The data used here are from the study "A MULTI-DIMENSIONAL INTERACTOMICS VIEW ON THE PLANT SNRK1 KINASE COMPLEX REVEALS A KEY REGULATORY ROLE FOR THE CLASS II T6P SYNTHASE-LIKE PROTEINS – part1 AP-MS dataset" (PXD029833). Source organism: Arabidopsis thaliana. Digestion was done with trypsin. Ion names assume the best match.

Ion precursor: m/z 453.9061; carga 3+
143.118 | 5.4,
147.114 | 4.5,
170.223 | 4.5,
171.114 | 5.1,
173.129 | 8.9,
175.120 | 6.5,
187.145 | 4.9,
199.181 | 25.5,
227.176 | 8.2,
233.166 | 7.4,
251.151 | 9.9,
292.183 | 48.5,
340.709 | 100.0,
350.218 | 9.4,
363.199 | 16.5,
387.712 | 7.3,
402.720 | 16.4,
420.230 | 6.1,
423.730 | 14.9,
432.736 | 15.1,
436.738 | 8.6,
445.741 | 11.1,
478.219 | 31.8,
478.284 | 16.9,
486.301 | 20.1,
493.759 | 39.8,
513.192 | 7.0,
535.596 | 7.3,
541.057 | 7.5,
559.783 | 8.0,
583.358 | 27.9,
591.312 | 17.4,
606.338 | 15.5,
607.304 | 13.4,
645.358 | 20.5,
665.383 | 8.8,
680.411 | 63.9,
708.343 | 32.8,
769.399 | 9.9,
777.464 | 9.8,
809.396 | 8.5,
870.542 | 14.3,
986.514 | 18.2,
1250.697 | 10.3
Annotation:
- 175.12: y1 +R
- 363.20: y3 +ST
- 478.22: y4 +D
- 591.31: y5 +L
- 251.15: b2 +HL
- 350.22: b3 +V
- 478.28: b4 +Q
- 606.34: b5 +Q
- 769.40: b6 +Y
- 432.74: b7-H2O++
Likeliest peptide: HLVQQYLDSTR (99%)
Modified residues: none; Calculated mass: 1358.6943 Da; Mass error: +1.6 ppm; Explained intensity: 20%; Bond coverage: 8 of 10; Protein match: NADH dehydrogenase [ubiquinone] 1 beta subcomplex subunit 10-B (At3g18410, Q94C12); Neutral mass: 1358.696 Da; Order not shown by the fragments: H1-L2, S9-T10